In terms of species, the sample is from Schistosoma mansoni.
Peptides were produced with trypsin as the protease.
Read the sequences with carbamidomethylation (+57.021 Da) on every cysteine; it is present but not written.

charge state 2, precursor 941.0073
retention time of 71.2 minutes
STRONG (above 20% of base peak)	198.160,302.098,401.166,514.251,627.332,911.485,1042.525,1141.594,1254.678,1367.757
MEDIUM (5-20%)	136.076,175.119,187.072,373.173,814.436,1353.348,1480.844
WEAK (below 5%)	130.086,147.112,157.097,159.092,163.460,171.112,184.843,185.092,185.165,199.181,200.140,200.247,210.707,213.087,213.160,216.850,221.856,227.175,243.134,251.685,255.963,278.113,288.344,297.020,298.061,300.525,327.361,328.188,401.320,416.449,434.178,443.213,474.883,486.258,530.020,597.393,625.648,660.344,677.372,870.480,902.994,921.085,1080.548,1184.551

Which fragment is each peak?
y1 (175.119) | internal VL-CO (185.165) | b2 (187.072) | internal LI-CO (199.181) | internal VL (213.160) | internal LI (227.175) | b3 (302.098) | internal DVL (328.188) | a4 (373.173) | b4 (401.166) | a5 (486.258) | b5 (514.251) | b6 (627.332) | y5-NH3 (660.344) | y5 (677.372) | y6 (814.436) | y7 (911.485) | y8 (1042.525) | y9 (1141.594) | y10 (1254.678) | y11 (1367.757) | y12 (1480.844)

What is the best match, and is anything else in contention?
DADVLIIVMPHQFLNR, 99%

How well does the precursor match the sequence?
By calculation the m/z is 941.0062, which means an error of +1.2 ppm.

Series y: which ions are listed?
y1, y5, y6, y7, y8, y9, y10, y11 and y12.

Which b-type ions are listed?
b2, b3, b4, b5 and b6.